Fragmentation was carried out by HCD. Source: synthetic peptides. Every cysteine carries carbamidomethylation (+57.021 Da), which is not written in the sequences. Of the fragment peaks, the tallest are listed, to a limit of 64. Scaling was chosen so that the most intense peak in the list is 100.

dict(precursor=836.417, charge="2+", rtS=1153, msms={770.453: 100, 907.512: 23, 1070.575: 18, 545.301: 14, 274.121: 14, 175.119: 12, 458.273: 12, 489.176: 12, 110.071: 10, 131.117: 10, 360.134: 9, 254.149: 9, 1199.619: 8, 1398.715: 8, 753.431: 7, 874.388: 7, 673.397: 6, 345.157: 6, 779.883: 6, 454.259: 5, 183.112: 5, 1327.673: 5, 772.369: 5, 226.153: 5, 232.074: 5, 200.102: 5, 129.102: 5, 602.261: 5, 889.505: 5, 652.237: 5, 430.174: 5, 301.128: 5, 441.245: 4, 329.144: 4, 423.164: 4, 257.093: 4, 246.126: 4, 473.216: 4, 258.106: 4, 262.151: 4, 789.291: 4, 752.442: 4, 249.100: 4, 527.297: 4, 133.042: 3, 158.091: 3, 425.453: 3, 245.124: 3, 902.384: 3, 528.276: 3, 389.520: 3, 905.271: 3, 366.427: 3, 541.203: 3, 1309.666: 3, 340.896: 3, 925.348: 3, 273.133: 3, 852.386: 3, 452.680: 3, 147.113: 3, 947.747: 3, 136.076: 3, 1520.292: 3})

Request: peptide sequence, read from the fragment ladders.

With m/z 836.417 and charge 2+, the precursor has a neutral mass of 1670.819 Da.

y ions in order from the C-terminus, measured from water plus a proton (19.018):
y1 175.119: +156.101 = R
y2 262.151: +87.032 = S
y4 458.273: +196.122 = tentatively P + V, order unknown
y5 545.301: +87.028 = S
y6 673.397: +128.096 = K
y7 770.453: +97.056 = P
y8 907.512: +137.059 = H
y9 1070.575: +163.063 = Y
y10 1199.619: +129.044 = E
y11 1327.673: +128.054 = Q
y12 1398.715: +71.042 = A
What remains between the final y ion and the whole peptide (MH+)? 273.11 = tentatively C(+57.02) + L/I, or S + W, order unknown

Starting from a proton (1.007), the b series reads from the N-terminus:
b2 274.121: +273.114 = tentatively C(+57.02) + L/I, or S + W, order unknown
b3 345.157: +71.036 = A
b4 473.216: +128.059 = Q
b5 602.261: +129.045 = E
b7 902.384: +300.123 = tentatively H + Y, or N + W, order unknown

Combined: [273.114 Da]AQEYHPKS[196.122 Da]SR. These steps give only the mass of each gap.

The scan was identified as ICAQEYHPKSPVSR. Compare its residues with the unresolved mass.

273.114 Da is IC[+57.0215], whose residues add up to 273.115.
196.122 Da is PV, whose residues add up to 196.121.
The peptide's calculated mass is 1670.820 Da.

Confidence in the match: confident, 99%
Annotated peaks: immonium H = 110.07 | immonium C(cam) = 133.04 | immonium Y = 136.08 | y1-17 = 158.09 | y1 = 175.12 | internal AQ = 200.10 | internal PK = 226.15 | internal CA = 232.07 | y2-17 = 245.12 | a2 = 246.13 | internal QE = 258.11 | y2 = 262.15 | internal YH-28 = 273.13 | b2 = 274.12 | internal YH = 301.13 | internal AQE = 329.14 | b3 = 345.16 | internal CAQ = 360.13 | internal EYH = 430.17 | y4-17 = 441.25 | y8^2 = 454.26 | y4 = 458.27 | b4 = 473.22 | internal CAQE = 489.18 | y5-18 = 527.30 | y5-17 = 528.28 | y5 = 545.30 | b5 = 602.26 | y6 = 673.40 | y7-18 = 752.44 | y7-17 = 753.43 | y7 = 770.45 | y13^2 = 779.88 | a7 = 874.39 | y8-18 = 889.51 | b7 = 902.38 | y8 = 907.51 | y9 = 1070.58 | y10 = 1199.62 | y11-18 = 1309.67 | y11 = 1327.67 | y12 = 1398.72